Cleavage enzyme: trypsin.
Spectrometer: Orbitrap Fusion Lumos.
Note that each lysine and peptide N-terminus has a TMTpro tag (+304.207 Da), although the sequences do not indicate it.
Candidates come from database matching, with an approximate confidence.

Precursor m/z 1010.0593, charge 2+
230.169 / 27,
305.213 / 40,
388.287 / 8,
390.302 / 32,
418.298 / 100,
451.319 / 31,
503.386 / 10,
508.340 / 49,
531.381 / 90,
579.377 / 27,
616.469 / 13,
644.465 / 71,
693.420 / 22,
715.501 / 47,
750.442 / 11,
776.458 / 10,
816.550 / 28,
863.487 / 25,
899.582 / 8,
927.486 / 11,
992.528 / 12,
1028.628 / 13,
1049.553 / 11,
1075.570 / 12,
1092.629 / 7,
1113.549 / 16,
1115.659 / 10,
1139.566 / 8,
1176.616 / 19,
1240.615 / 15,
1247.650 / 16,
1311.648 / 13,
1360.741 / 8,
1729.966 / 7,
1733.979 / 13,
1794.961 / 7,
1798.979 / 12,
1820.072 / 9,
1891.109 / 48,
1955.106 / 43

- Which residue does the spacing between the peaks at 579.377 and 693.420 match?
  Here the gap is 114.043, a match for asparagine (N) with its residue mass of 114.043.

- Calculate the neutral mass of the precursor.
  The value is 2018.104 Da, the product of (m/z − 1.00728) and 2.

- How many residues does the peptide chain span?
  Residues: 13.

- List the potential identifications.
  LLLATM(ox)ESM(ox)NAGK
How sure: 99%

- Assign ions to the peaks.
  b1+ at 418.298, b2+ at 531.381, b3+ at 644.465, y2+ at 508.340, b4+ at 715.501, cleaved tag at 305.213, a1+ at 390.302, y1+ at 451.319, b5+ at 816.550, y3+ at 579.377, y6-CH4SO+ at 863.487, y4+ at 693.420, y9-CH4SO+ at 1240.615, y10-CH4SO+ at 1311.648, b7-CH4SO+ at 1028.628, a3+ at 616.469, y7-CH4SO+ at 992.528, y6+ at 927.486, y5-CH4SO+ at 776.458, a2+ at 503.386, b8-CH4SO+ at 1115.659, y8-CH4SO+ at 1139.566, b6-CH4SO+ at 899.582, b7+ at 1092.629